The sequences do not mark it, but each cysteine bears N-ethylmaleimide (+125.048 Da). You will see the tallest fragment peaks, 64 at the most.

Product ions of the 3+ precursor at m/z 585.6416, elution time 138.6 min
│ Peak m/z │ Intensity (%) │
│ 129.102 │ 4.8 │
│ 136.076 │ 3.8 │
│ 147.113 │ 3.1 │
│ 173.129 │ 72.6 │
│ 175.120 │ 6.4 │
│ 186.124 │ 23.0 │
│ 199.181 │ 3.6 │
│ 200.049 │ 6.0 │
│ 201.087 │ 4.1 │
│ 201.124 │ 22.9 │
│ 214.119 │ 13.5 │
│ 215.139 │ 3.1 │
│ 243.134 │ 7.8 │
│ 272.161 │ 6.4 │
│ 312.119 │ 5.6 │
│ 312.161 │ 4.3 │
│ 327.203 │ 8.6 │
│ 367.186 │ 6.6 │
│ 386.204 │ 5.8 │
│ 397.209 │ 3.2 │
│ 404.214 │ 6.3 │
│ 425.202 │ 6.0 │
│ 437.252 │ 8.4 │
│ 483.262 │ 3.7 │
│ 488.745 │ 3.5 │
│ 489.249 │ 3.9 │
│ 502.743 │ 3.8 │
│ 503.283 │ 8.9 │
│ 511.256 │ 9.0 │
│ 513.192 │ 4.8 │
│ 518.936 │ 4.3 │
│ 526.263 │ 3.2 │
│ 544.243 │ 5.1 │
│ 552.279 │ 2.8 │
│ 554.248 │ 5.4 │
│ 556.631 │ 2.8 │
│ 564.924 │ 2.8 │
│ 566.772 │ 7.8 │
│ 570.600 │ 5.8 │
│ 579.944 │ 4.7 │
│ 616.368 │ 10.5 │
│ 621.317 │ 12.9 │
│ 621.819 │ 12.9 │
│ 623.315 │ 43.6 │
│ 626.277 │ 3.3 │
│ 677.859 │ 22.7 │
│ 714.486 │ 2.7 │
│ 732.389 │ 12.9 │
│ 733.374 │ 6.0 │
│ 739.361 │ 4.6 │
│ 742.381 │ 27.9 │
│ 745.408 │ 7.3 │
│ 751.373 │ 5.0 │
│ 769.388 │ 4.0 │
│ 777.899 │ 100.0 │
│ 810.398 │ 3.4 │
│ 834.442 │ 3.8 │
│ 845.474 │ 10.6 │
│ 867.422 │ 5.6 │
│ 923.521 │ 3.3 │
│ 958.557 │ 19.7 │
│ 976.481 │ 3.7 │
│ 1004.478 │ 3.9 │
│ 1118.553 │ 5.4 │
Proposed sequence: SLAEIFEREKDVYR - 99%
Modified residues: none
Molecular formula: C78H123N21O25
Calculated monoisotopic mass: 1753.8999 Da
Precursor mass error: +1.7 ppm
Share of listed intensity explained: 52%
Cleavages seen: 9 of 13
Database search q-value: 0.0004
Species: Drosophila melanogaster
Precursor neutral mass: 1753.903 Da
Order not shown by the fragments: F6-E7, R8-K10, V12-Y13
Marked peaks:
- 136.076: imm. Y
- 173.129: a2
- 175.120: y1
- 201.087: AE internal
- 201.124: b2
- 215.139: EI-28 internal
- 243.134: EI internal
- 272.161: b3
- 437.252: y3
- 483.262: y7^2+
- 518.936: y12^3+
- 552.279: y4
- 556.631: y13^3+
- 621.317: y9^2+
- 621.819: y9^2+ isotope
- 677.859: y10^2+
- 733.374: y11-18^2+
- 742.381: y11^2+
- 769.388: y12-17^2+
- 777.899: y12^2+
- 834.442: y13^2+
Further peaks fit a co-eluting peptide: CFHLLAGHQPYSTR [z=3] - b3 513.192, y4 526.263, y5 623.315, b4 626.277, b5 739.361, y6 751.373, b6 810.398, b7 867.422, b8 1004.478

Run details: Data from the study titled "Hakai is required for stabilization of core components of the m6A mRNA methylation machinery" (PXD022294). Sample: Drosophila melanogaster. Recorded for this sample: strain: S2R+; material: cells; genotype: control knockdown (lacZ dsRNA). The peptides come from proteins digested with trypsin. The measurements used Q Exactive Plus as the mass spectrometer and HCD for fragmentation.